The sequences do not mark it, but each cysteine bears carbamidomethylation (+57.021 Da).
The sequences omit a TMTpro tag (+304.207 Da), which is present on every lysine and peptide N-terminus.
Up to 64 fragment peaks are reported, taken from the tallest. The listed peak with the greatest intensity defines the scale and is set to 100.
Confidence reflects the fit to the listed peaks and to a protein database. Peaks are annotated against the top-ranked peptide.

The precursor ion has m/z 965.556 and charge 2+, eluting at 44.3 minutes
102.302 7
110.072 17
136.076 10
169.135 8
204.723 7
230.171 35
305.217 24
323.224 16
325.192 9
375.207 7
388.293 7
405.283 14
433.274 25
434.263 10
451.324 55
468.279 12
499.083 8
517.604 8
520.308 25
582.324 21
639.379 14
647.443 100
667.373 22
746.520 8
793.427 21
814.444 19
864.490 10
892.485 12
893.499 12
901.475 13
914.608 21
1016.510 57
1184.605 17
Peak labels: [(305.22, "tag ion"), (405.28, "a1"), (433.27, "b1"), (451.32, "y1"), (520.31, "b2"), (639.38, "a3"), (647.44, "y3"), (667.37, "b3"), (746.52, "y4"), (814.44, "b4"), (901.48, "b5"), (914.61, "y6"), (1016.51, "b6"), (1184.61, "b8")]
Best match: QSFFSDPAVPVK, 0.99
Chemical formula: C78[13C]14H142N16[15N]4O24; Calculated monoisotopic mass: 1929.0857 Da; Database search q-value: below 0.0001; Taxon: Mus musculus; Measured neutral mass: 1929.097 Da; Residues the ladder does not order: P7-A8, P10-V11

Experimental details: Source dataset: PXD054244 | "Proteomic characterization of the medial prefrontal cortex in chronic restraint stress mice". The sample analysed here came from Mus musculus. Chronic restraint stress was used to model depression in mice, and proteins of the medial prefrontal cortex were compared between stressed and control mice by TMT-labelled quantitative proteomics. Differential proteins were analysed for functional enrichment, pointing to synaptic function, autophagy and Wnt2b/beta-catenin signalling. Conditions of this sample: material: medial prefrontal cortex. The protein sample was treated with trypsin for digestion. Instrument for these spectra: Orbitrap Fusion Lumos.